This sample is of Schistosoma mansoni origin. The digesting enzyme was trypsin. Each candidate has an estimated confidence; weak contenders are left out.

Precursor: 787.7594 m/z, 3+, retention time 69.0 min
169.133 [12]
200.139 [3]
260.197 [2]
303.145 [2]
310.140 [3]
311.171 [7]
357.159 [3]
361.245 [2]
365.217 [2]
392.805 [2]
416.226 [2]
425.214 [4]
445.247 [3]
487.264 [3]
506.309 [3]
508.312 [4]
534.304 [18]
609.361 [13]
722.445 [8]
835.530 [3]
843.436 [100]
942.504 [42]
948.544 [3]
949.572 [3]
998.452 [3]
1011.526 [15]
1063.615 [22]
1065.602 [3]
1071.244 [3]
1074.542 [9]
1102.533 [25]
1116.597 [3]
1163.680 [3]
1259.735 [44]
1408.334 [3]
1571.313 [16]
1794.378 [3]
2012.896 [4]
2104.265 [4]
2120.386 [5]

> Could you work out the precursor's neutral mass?
The m/z less the proton mass (1.00728), all multiplied by 3, is 2360.256 Da.

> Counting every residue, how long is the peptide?
20 residues long.

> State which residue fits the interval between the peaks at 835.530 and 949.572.
Here the gap is 114.042, a match for asparagine (N) with its residue mass of 114.043.

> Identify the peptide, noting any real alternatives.
YRITPPDVC[Carbamidomethyl]PVNNLLTFTIK
Chance of being right: 0.99
Also possible: none in contention

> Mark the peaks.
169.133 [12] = ?
200.139 [3] = ?
260.197 [2] = y2
303.145 [2] = b2-NH3
310.140 [3] = int(PPD)
311.171 [7] = int(PVN)
357.159 [3] = int(VC[Carbamidomethyl]P)
361.245 [2] = y3
365.217 [2] = ?
392.805 [2] = ?
416.226 [2] = b3-NH3
425.214 [4] = int(PVNN)
445.247 [3] = ?
487.264 [3] = ?
506.309 [3] = a4
508.312 [4] = y4
534.304 [18] = b4
609.361 [13] = y5
722.445 [8] = y6
835.530 [3] = y7
843.436 [100] = b7
942.504 [42] = b8
948.544 [3] = ?
949.572 [3] = y8
998.452 [3] = ?
1011.526 [15] = ?
1063.615 [22] = y9
1065.602 [3] = ?
1071.244 [3] = ?
1074.542 [9] = a9
1102.533 [25] = b9
1116.597 [3] = ?
1163.680 [3] = ?
1259.735 [44] = y11
1408.334 [3] = ?
1571.313 [16] = ?
1794.378 [3] = ?
2012.896 [4] = ?
2104.265 [4] = ?
2120.386 [5] = ?

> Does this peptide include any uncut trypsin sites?
The missed-cleavage count is 1, with no cut after R2.

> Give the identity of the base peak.
m/z 843.436, ion b7, the first 7 residues (YRITPPD), charge 1+.

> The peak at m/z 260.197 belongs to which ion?
m/z 260.197: y2, the last 2 residues (IK), charge 1+.